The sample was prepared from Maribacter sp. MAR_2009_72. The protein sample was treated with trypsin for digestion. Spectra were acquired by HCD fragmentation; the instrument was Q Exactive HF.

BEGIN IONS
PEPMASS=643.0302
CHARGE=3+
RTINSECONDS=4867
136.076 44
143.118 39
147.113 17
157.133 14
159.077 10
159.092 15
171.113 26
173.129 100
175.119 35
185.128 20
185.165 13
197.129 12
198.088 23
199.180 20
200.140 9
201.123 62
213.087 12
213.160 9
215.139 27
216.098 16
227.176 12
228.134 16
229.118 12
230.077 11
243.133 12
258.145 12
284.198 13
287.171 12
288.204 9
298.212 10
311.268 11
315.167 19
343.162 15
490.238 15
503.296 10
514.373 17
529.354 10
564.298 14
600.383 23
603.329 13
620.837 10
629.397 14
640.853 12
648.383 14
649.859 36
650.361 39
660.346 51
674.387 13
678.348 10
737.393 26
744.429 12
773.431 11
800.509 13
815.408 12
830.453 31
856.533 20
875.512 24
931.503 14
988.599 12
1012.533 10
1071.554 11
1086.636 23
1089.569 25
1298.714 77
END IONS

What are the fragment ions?
175.119 = y1 +R | 490.238 = y3 +WE | 603.329 = y4 +I | 660.346 = y5 +G | 773.431 = y6 +I | 830.453 = y7 +G | 931.503 = y8 +T | 1089.569 = y10 +SA | 171.113 = b2 +GI | 284.198 = b3 +L | 1071.554 = y10-H2O | 143.118 = a2 | 228.134 = int. GIG | 258.145 = int. VSA | 343.162 = int. LDN | 159.092 = Imm-W

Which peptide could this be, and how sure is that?
  GILLDNIVSATGIGIWER (0.90)

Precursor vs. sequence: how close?
The calculated value is m/z 643.0264, and the resulting error is +5.9 ppm.